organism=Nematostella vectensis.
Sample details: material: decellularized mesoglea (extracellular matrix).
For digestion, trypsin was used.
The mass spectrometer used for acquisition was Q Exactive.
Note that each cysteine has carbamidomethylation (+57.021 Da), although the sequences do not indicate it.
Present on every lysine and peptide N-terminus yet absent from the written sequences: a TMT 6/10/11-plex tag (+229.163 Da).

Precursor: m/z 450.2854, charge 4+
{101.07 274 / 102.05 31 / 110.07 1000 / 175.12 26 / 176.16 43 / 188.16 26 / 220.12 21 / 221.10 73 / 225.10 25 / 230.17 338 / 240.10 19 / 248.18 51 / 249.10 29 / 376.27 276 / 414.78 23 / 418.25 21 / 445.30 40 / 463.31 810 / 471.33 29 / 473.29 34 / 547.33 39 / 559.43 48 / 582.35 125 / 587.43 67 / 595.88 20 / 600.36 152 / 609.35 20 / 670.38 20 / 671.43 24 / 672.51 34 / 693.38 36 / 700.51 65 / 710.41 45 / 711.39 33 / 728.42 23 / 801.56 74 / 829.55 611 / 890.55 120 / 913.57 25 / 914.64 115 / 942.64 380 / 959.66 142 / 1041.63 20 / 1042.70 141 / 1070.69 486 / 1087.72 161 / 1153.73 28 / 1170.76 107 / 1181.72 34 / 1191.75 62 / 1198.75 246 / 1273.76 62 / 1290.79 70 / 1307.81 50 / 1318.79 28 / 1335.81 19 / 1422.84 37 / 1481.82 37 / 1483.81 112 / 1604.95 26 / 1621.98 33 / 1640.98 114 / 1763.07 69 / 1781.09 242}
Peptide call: KIEIQQHSK - 99%
Theoretical neutral mass: 1797.1081 Da | Precursor mass error: +2.4 ppm | Matched intensity: 75% | Protein's organism: Nematostella vectensis
Annotation: 101.07 (immonium Q), 102.05 (immonium E), 110.07 (immonium H), 225.10 (int. HS), 230.17 (whole tag), 376.27 (y(1)), 445.30 (y(2)-H2O), 463.31 (y(2)), 559.43 (a(1)), 582.35 (y(3)-H2O), 587.43 (b(1)), 600.36 (y(3)), 672.51 (a(2)), 700.51 (b(2)), 710.41 (y(4)-H2O), 711.39 (y(4)-NH3), 728.42 (y(4)), 801.56 (a(3)), 829.55 (b(3)), 914.64 (a(4)), 942.64 (b(4)), 1042.70 (a(5)), 1070.69 (b(5)), 1170.76 (a(6)), 1181.72 (b(6)-NH3), 1198.75 (b(6)), 1307.81 (a(7)), 1318.79 (b(7)-NH3), 1335.81 (b(7)), 1422.84 (b(8))